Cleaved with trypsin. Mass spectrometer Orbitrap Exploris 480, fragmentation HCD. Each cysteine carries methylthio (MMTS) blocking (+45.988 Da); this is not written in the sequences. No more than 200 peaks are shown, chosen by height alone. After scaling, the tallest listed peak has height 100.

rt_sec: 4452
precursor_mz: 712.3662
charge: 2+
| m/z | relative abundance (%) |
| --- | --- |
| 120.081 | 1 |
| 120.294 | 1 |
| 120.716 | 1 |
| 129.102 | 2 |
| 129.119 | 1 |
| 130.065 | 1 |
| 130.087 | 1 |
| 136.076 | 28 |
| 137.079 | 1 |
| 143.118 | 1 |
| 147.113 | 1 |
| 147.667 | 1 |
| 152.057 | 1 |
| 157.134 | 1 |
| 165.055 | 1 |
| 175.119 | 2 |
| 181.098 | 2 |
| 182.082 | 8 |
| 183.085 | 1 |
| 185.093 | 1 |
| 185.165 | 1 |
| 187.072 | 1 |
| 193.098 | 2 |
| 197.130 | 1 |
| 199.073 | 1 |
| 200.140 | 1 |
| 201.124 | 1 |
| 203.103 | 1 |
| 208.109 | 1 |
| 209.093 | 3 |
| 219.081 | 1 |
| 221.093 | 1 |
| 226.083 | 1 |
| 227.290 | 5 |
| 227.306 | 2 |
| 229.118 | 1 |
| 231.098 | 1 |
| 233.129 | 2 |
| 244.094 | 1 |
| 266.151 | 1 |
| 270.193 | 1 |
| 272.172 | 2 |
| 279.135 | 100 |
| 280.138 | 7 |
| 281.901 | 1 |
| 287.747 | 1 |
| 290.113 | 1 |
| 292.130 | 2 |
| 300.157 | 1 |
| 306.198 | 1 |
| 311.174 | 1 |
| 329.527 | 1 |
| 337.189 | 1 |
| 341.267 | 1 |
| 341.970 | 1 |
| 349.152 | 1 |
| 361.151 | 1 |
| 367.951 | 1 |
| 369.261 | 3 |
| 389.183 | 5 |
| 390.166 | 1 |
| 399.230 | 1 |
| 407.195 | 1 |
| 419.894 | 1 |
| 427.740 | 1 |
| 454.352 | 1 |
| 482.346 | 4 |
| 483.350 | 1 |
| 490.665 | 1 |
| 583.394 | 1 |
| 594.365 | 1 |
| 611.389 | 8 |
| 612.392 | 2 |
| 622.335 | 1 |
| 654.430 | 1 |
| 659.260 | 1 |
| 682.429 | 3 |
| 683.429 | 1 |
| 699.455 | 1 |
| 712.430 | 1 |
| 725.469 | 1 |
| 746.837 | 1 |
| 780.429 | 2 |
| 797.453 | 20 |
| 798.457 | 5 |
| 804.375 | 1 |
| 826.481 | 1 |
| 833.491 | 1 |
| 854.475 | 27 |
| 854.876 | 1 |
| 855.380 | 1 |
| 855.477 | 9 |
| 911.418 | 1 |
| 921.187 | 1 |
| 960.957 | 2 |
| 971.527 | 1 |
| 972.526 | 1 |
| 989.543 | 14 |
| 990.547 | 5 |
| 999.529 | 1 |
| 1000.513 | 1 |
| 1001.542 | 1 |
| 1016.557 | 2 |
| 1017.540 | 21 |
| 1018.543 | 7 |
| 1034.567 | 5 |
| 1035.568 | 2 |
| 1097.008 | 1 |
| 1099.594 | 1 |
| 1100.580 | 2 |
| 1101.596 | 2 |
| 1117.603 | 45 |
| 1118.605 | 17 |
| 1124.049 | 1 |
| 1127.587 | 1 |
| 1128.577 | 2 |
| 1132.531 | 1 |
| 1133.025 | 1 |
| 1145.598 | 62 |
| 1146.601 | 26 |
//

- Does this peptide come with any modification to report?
  No reportable modification.

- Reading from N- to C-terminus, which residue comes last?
  Tyrosine, Y.

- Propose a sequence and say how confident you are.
  RIVLEADGYQPY
Probability: 99%

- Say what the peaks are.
  y1 = 182.082, y2 = 279.135, y3 = 407.195, b2 = 270.193, b3 = 369.261, b4 = 482.346, b5 = 611.389, b6 = 682.429, b7 = 797.453, b7^2 = 399.230, b8 = 854.475, b8^2 = 427.740, b9 = 1017.540, b10 = 1145.598, y3-18 = 389.183, y3-17 = 390.166, b5-17 = 594.365, b7-17 = 780.429, b9-18 = 999.529, b9-17 = 1000.513, b10-18 = 1127.587, b10-17 = 1128.577, a3 = 341.267, a4 = 454.352, a5 = 583.394, a6 = 654.430, a8 = 826.481, a9 = 989.543, a10 = 1117.603, internal AD = 187.072, internal GY-28 = 193.098, internal GY = 221.093, internal ADG = 244.094, internal YQ = 292.130, internal GYQ = 349.152, Y immonium = 136.076, Y immonium iso1 = 137.079, y1 iso1 = 183.085, y2 iso1 = 280.138, b4 iso1 = 483.350, b5 iso1 = 612.392, b6 iso1 = 683.429, b7 iso1 = 798.457, b8 iso1 = 855.477, a9 iso1 = 990.547, b9 iso1 = 1018.543, a10 iso1 = 1118.605, b10 iso1 = 1146.601